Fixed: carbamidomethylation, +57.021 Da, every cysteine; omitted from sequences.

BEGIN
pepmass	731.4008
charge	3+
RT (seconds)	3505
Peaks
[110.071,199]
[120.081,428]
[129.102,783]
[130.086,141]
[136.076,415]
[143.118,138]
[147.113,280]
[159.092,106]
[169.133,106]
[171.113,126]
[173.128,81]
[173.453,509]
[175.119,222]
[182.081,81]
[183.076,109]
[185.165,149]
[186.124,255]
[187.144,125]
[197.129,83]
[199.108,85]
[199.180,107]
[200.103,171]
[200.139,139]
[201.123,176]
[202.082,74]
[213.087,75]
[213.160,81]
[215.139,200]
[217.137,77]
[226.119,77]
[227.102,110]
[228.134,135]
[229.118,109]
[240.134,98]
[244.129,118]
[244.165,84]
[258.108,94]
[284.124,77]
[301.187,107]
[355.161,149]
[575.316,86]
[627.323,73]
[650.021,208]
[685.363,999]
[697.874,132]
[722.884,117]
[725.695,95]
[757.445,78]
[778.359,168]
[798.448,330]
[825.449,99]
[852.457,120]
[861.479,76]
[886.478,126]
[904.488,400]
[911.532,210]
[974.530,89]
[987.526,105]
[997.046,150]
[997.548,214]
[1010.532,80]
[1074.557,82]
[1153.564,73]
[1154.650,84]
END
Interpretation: AQGKPEQIWDKIIPGQIDR
Confidence: 0.99
Modifications: none
Chemical formula: C98H158N28O29
Explained intensity: 33%
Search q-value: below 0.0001
Protein's organism: Sulfurospirillum multivorans
Neutral mass: 2191.181 Da
Order taken from the database: A1-Q2, G3-K4, P5-I8, P14-D18
Peak annotations:
175.119	y1
685.363	y6
798.448	y7
911.532	y8
1154.650	y10
904.488	y15++
997.046	y17++
200.103	b2
852.457	b8
1153.564	b10
697.874	b12++
183.076	b2-NH3
886.478	b16-H2O++
355.161	int PEQ
159.092	W immonium
997.548	y17++ M+1

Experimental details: Organisms in this study: Sulfurospirillum multivorans and Sulfurospirillum cavolei NBRC 109482. Experimental condition: material: cells; extract: crude extract, short SDS gel cleanup. Proteins were digested with trypsin. Acquired on Orbitrap Fusion with HCD.